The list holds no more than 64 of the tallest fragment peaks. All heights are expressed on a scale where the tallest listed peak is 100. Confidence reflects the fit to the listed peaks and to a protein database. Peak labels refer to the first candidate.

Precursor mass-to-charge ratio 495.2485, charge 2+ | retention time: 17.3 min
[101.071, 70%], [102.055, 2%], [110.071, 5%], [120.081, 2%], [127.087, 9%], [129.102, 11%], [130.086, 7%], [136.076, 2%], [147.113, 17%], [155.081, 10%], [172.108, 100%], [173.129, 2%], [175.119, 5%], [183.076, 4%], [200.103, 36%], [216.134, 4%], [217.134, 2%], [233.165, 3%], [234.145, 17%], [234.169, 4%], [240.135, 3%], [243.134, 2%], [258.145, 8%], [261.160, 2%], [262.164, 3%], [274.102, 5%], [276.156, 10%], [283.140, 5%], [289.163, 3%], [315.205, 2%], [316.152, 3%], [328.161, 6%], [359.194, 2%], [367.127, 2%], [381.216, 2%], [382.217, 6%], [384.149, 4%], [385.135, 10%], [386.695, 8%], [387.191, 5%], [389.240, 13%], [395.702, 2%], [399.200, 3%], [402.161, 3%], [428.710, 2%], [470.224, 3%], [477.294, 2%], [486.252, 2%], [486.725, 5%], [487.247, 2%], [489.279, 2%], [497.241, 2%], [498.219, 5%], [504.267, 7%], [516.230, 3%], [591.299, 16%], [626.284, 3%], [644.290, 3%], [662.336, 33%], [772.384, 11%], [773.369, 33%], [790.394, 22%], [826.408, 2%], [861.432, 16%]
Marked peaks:
147.113: y1+
276.156: y2+
389.240: y3+
504.267: y4+
591.299: y5+
662.336: y6+
790.394: y7+
395.702: y7++
861.432: y8+
200.103: b2+
328.161: b3+
399.200: b4+
129.102: y1-H2O+
130.086: y1-NH3+
258.145: y2-H2O+
772.384: y7-H2O+
773.369: y7-NH3+
386.695: y7-H2O++
387.191: y7-NH3++
101.071: a1+
172.108: a2+
243.134: LE internal
274.102: ASD internal
316.152: SDL internal
402.161: QASD internal
102.055: E immonium
Peptide matches:
1. (+57.02)-AAQASDLEK (likely)
Neutral mass: 988.482 Da

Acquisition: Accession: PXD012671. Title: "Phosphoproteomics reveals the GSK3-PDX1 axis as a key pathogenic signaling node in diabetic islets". Species in the dataset: Homo sapiens and Mus musculus. Conditions of this sample: material: pancreatic islets. The protease used was trypsin. Fragment spectra were generated by HCD and measured on Q Exactive.